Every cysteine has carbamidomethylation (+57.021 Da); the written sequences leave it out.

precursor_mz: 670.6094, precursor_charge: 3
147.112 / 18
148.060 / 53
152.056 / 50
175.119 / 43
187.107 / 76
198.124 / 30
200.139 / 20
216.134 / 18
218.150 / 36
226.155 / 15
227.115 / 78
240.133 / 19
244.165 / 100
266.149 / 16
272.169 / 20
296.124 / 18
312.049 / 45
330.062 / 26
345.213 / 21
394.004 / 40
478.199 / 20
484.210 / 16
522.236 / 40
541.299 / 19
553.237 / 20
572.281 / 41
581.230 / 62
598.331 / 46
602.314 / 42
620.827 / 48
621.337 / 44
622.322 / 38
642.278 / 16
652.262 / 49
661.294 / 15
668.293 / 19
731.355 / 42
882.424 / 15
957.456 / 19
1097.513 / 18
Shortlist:
  SKDEAHM(ox)AS(ph)PEEGAETPK (confidence 0.98)
Peak assignments:
147.112 y1
198.124 b2-H2O
216.134 b2
226.155 y2-H2O
244.165 y2
345.213 y3
478.199 b9-H3PO4^2+
602.314 y6
668.293 b6
731.355 y7
957.456 y9
1097.513 y11-H3PO4

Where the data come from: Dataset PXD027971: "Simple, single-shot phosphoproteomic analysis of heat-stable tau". Species in the dataset: Macaca mulatta and Rattus norvegicus. Conditions of this sample: material: dorsolateral prefrontal cortex; time: 7 years of age; age group: young; extract: heat-stable fraction, TiO2 phosphopeptide enrichment. Cleavage enzyme: trypsin. Instrument for these spectra: Q Exactive.